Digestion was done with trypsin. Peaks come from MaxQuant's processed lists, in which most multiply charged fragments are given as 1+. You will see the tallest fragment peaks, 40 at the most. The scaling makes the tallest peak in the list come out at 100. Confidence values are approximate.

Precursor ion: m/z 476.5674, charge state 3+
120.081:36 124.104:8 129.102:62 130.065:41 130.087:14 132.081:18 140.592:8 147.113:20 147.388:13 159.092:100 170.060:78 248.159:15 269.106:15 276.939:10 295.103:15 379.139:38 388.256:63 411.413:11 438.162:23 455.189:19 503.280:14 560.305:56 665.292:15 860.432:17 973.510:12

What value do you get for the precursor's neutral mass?
The value is 1426.680 Da, the product of (m/z − 1.00728) and 3.

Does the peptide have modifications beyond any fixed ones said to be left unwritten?
No.

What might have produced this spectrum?
WMHLNWGDAGLK, 99%

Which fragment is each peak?
- 129.102: y1-H2O
- 130.087: y1-NH3
- 147.113: y1
- 159.092: immonium W
- 269.106: int. MH
- 388.256: y4
- 455.189: b3
- 503.280: y5
- 560.305: y6
- 665.292: b5-NH3
- 860.432: y8
- 973.510: y9

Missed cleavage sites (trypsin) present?
None.

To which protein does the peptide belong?
RNA methyltransferase (LOC118266925, A0A2H1WLZ8, Spodoptera frugiperda), residues 561 to 572 (shared; other genes: 1).

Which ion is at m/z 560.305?
The peak at m/z 560.305 is the ion y6, which here means the last 6 residues (GDAGLK), charge 1+.